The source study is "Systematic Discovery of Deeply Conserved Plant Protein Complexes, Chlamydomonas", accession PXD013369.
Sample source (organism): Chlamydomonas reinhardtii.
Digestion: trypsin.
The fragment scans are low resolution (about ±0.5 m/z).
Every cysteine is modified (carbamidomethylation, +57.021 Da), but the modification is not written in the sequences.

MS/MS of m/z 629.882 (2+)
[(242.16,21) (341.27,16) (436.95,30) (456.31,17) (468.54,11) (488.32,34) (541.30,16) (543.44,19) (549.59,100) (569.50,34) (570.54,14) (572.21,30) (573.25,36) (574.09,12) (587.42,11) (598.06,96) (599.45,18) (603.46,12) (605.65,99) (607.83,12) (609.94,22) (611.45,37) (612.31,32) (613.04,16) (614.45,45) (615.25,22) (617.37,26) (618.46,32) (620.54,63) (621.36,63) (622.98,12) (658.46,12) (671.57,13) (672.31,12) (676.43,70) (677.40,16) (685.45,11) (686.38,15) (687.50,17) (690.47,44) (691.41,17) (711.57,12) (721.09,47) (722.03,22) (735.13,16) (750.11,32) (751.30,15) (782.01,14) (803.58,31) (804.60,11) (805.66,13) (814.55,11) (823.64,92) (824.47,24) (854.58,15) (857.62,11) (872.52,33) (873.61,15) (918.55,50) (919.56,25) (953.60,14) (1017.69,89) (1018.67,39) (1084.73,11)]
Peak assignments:
mz,ion
242.16,b2
341.27,b3
436.95,b8++
456.31,b4
569.50,b5
570.54,b5 iso1
690.47,y6
691.41,y6 iso1
803.58,y7
804.60,y7 iso1
854.58,b8-H2O
872.52,b8
873.61,b8 iso1
918.55,y8
919.56,y8 iso1
953.60,b9-H2O
1017.69,y9
1018.67,y9 iso1
1084.73,b10
Proposed peptides: {"LKVDIGM[Oxidation]VVIR": 0.99}
Molecular formula: C56H103N15O15S
Backbone bonds with an ion: 6 of 10
Taxon: Chlamydomonas reinhardtii
Precursor neutral mass: 1257.749 Da